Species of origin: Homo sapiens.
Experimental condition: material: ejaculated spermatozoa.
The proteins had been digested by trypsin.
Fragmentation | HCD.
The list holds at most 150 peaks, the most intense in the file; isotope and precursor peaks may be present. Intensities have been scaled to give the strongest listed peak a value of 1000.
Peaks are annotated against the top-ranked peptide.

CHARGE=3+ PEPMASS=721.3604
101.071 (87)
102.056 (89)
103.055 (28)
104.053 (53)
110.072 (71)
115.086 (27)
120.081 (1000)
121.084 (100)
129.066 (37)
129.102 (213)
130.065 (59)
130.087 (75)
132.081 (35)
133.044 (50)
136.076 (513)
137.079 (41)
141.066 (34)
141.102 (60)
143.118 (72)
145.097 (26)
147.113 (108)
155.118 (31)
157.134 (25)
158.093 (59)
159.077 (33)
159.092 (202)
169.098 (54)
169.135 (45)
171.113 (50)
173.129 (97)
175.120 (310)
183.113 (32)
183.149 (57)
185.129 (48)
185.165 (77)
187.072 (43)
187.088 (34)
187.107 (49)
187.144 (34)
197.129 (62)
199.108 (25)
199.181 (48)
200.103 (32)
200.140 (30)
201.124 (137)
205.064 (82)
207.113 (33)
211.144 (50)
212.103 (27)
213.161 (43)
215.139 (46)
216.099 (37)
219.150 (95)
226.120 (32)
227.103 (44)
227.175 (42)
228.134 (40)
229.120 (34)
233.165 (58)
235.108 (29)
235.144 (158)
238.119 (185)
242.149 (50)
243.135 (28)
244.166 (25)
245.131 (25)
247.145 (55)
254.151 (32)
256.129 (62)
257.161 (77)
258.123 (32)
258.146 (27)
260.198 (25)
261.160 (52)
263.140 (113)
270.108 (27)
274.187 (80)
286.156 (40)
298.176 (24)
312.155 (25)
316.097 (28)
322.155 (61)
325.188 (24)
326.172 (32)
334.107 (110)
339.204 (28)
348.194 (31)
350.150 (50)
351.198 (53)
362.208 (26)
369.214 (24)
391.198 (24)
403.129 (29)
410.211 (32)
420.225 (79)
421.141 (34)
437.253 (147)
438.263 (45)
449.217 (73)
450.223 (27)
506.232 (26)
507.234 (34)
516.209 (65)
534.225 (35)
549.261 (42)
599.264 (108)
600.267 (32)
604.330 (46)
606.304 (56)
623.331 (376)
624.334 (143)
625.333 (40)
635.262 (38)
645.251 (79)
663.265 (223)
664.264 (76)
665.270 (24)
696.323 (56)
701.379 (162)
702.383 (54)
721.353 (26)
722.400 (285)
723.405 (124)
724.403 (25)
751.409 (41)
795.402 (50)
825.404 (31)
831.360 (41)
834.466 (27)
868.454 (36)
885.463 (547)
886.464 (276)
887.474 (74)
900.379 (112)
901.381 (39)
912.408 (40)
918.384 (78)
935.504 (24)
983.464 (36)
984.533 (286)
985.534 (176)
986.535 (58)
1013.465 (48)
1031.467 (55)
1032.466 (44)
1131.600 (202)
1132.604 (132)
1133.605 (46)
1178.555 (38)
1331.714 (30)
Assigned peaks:
y1 +R	175.120
y2 +V	274.187
y3 +Y	437.253
y4 +W	623.331
y6 +YV	885.463
y7 +V	984.533
y8 +F	1131.600
y10 +SL	1331.714
b2 +M[Oxidation]G	205.064
b3 +E	334.107
b4 +S	421.141
b5 +L	534.225
b6 +E	663.265
b8 +PA	831.360
b9 +S	918.384
b10 +L	1031.467
b11 +F	1178.555
y1-NH3	158.093
y2-NH3	257.161
y3-NH3	420.225
y4-NH3	606.304
b2-CH4SO	141.066
b3-CH4SO	270.108
b3-H2O	316.097
b4-H2O	403.129
b5-H2O	516.209
b6-CH4SO	599.264
b6-H2O	645.251
b7-CH4SO	696.323
b9-H2O	900.379
b10-H2O	1013.465
a5	506.232
int PA-CO	141.102
int AS	159.077
int PA	169.098
int SL-CO	173.129
int SL-H2O	183.113
int GE	187.072
int EP-CO	199.108
int SL	201.124
int LE-CO	215.139
int FV-CO	219.150
int EP	227.103
int LF-CO	233.165
int VY-CO	235.144
int PAS-H2O	238.119
int LE	243.135
int FV	247.145
int PAS	256.129
int LF	261.160
int VY	263.140
int VW	286.156
int WY-CO	322.155
int SLF	348.194
int WY	350.150
int VYV	362.208
int PASL	369.214
int FVY	410.211
int YVW	449.217
Imm-E	102.056
Imm-M	104.053
Imm-F	120.081
Imm-Y	136.076
Imm-W	159.092
Imm-F+i	121.084
Imm-Y+i	137.079
int YVW+i	450.223
b6-CH4SO+i	600.267
y4+i	624.334
y4+2i	625.333
b6+i	664.264
b6+2i	665.270
y6+i	886.464
y6+2i	887.474
b9-H2O+i	901.381
y7+i	985.534
y7+2i	986.535
b10+i	1032.466
y8+i	1132.604
y8+2i	1133.605
Interpretation: M[Oxidation]GESLEPASLFVYVWYVR [99%]
Mods: oxidation on M1
Theoretical neutral mass: 2161.0554 Da
Precursor mass error: +1.8 ppm
Bond coverage: 14 of 17
From protein: 1-phosphatidylinositol 4,5-bisphosphate phosphodiesterase zeta-1 (PLCZ1, Q86YW0)
Protein's organism: Homo sapiens
Observed mass: 2161.059 Da